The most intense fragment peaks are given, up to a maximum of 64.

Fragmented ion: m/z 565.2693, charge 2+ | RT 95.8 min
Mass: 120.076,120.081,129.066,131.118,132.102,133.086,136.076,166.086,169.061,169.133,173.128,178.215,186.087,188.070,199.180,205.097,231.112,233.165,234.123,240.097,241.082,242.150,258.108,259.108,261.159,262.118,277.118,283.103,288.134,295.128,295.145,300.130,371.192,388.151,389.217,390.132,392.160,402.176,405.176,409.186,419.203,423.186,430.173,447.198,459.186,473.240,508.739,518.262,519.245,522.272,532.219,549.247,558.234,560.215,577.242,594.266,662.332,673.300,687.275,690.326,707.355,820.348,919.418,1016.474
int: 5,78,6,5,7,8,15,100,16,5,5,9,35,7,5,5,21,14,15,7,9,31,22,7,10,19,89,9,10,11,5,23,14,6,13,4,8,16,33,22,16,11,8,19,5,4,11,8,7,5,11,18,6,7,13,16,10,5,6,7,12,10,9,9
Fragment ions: 166.086 -> y1; 295.128 -> y2; 423.186 -> y3; 186.087 -> b2; 300.130 -> b3; 447.198 -> b4; 594.266 -> b5; 707.355 -> b6; 277.118 -> y2-H2O; 405.176 -> y3-H2O; 518.262 -> y4-H2O; 519.245 -> y4-NH3; 169.061 -> b2-NH3; 283.103 -> b3-NH3; 430.173 -> b4-NH3; 577.242 -> b5-NH3; 690.326 -> b6-NH3; 419.203 -> a4; 233.165 -> internal FL-CO; 234.123 -> internal NF-CO; 240.097 -> internal QE-H2O; 242.150 -> internal LQ; 258.108 -> internal QE; 261.159 -> internal FL; 262.118 -> internal NF; 295.145 -> internal FF; 371.192 -> internal LQE; 389.217 -> internal FLQ; 409.186 -> internal NFF; 522.272 -> internal NFFL; 120.081 -> immonium F
Possible peptides:
  GQNFFLQEF (confidence 99%)
Monoisotopic mass: 1128.5240 Da
Mass error: +0.0 ppm
Bond coverage: 7 of 8
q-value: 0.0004
Protein: Alpha-mannosidase 2C1 (MAN2C1, Q9NTJ4)
Measured neutral mass: 1128.524 Da

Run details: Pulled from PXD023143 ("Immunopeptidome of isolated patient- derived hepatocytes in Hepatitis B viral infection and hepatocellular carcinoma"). Sample origin: Homo sapiens. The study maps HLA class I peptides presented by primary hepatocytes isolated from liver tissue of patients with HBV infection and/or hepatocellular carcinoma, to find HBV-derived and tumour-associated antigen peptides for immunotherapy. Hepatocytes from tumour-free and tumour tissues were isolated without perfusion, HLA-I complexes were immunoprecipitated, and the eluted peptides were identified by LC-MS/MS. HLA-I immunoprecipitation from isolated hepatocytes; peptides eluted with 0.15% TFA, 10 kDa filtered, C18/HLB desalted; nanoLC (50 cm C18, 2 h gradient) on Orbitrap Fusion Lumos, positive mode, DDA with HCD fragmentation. Sample conditions: extract: HLA-I bound peptides (immunoprecipitation). These peptides were analyzed without prior protease digestion. Measured on Orbitrap Fusion Lumos (HCD).